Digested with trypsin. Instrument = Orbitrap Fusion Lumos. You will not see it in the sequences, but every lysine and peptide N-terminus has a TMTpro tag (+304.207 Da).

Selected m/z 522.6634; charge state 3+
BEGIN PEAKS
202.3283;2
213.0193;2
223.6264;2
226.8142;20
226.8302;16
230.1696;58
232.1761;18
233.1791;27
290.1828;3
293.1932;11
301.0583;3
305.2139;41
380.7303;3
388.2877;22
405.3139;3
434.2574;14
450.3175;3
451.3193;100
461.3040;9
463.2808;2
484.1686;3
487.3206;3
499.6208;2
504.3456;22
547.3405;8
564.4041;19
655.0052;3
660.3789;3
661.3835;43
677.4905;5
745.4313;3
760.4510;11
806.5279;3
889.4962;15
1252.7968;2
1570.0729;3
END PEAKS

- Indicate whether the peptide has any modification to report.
  No modification to report.

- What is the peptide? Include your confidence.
  ELNVELLK (very high, 99%)

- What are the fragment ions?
  305.2139  whole tag
434.2574  b1
451.3193  y1
547.3405  b2
564.4041  y2
661.3835  b3
677.4905  y3
760.4510  b4
806.5279  y4
889.4962  b5